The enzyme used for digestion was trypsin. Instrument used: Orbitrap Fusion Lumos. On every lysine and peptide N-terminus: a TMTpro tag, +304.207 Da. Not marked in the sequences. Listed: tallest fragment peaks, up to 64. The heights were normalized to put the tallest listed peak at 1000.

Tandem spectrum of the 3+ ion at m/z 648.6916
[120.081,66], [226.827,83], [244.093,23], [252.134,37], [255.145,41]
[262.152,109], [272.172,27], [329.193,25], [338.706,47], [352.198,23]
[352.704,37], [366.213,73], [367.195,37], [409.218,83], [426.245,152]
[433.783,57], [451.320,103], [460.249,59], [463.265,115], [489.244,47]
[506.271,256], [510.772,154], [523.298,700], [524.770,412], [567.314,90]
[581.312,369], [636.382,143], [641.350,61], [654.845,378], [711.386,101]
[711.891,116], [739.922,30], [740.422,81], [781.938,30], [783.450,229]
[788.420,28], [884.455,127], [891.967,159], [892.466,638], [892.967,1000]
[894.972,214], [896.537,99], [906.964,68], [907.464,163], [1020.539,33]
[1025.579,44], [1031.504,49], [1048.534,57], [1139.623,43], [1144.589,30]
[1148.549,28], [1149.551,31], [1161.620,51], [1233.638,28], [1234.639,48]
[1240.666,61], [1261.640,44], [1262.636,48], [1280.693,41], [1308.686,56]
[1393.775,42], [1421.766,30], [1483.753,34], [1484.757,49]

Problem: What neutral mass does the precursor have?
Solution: Neutral mass = 3 × (m/z − 1.00728) = 1943.053 Da.

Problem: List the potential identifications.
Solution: RNETNELFIPPGPR (confidence 99%)

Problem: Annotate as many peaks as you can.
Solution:
272.172 → y2 +PR
329.193 → y3 +G
426.245 → y4 +P
523.298 → y5 +P
262.152 → y5++
636.382 → y6 +I
783.450 → y7 +F
896.537 → y8 +L
1025.579 → y9 +E
1139.623 → y10 +N
1240.666 → y11 +T
1483.753 → y13 +NE
352.704 → b3++ +RNE
460.249 → b5++ +TN
1048.534 → b6 +E
524.770 → b6++
1161.620 → b7 +L
581.312 → b7++
1308.686 → b8 +F
654.845 → b8++
1421.766 → b9 +I
711.386 → b9++
255.145 → y2-NH3
409.218 → y4-NH3
506.271 → y5-NH3
788.420 → b4-NH3
1031.504 → b6-NH3
1144.589 → b7-NH3
1020.539 → a6
1280.693 → a8
1393.775 → a9
244.093 → int(NE)
252.134 → int(PPG)
120.081 → F immonium
711.891 → b9++ 13C
1484.757 → y13 13C

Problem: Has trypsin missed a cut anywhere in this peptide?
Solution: Yes: after R1 (1 in all).

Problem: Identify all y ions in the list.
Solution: y2, y3, y4, y5, y6, y7, y8, y9, y10, y11 and y13.

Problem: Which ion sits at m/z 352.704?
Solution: The annotation at m/z 352.704 is b3++, which stands for the first 3 residues (RNE), charge 2+.